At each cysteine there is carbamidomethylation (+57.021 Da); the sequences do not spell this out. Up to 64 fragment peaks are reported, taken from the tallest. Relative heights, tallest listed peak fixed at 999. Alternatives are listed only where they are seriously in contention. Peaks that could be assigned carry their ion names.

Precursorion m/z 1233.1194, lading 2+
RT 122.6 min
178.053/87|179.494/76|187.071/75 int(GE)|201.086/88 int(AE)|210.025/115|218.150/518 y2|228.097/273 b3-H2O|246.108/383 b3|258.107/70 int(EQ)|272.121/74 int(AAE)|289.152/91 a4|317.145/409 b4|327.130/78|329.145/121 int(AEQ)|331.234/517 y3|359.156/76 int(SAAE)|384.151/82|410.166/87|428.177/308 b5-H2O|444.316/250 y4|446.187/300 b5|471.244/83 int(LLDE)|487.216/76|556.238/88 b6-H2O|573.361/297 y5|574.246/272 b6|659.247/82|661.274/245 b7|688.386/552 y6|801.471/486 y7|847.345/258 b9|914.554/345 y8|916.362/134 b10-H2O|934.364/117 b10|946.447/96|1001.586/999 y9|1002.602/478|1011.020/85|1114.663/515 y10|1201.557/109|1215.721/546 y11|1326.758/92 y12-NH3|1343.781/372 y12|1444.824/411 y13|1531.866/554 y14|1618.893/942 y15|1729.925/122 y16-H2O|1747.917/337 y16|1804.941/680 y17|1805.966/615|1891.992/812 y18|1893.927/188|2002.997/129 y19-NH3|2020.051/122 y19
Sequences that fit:
1. SSAAEQSGESSTQTLSLLDEIIAK: firm
Modifications: none
Elemental formula: C102H173N27O43
Theoretical neutral mass: 2464.2181 Da
Matched intensity: 85%
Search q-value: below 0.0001
Protein match: Uricase PuuD (PA2366, Q9I1B3)
Taxon: Pseudomonas aeruginosa
Residues whose order the peaks leave open: S1-A3, A23-K24

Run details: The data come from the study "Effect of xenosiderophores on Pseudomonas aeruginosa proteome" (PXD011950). Organism of origin: Pseudomonas aeruginosa PAO1. Recorded for this sample: strain: PAO1; material: cell lysate; medium: iron-starvation medium. Enzyme: trypsin. Mass spectrometer used: Q Exactive.